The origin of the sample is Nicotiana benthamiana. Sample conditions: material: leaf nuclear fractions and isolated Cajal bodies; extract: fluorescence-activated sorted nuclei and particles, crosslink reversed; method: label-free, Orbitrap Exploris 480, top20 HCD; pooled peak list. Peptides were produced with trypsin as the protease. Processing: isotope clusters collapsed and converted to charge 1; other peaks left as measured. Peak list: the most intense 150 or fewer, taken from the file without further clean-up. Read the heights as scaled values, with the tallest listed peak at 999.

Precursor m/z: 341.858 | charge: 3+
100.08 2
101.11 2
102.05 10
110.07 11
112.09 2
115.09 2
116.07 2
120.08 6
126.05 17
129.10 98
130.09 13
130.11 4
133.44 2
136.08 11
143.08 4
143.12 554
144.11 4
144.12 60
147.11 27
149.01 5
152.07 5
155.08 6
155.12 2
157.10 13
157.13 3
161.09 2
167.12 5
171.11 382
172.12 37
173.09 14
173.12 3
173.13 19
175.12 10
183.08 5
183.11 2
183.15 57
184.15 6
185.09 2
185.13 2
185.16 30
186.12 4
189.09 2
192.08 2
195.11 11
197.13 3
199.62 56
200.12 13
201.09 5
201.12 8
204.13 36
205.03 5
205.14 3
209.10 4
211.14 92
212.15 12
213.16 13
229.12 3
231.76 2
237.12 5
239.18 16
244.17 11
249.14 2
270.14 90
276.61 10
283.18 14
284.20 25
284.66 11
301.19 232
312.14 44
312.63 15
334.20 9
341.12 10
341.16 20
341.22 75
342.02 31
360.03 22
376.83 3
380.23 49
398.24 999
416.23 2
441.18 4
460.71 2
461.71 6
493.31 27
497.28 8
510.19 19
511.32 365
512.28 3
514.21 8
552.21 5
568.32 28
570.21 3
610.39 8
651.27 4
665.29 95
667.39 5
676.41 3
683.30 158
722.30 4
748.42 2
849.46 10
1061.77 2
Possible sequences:
1. GVEAVAVHGGK - very likely, 90%
Modifications: none | Molecular formula: C44H74N14O14 | Theoretical neutral mass: 1022.5509 Da | Share of listed intensity explained: 7% | Bonds covered: 6 of 10 | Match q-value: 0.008 | Observed mass: 1022.552 Da | Residues the ladder does not order: G1-V2, E3-A4, V7-G9
Ions assigned: 147.11 = y1 | 204.13 = y2 | 497.28 = y5 | 249.14 = y5++ | 568.32 = y6 | 284.66 = y6++ | 667.39 = y7 | 334.20 = y7++ | 157.10 = b2 | 130.09 = y1-NH3 | 186.12 = y2-H2O | 849.46 = y9-H2O | 129.10 = a2 | 512.28 = parent++ | 101.11 = Imm-K | 102.05 = Imm-E | 110.07 = Imm-H | 130.11 = a2 isotope | 205.14 = y2 isotope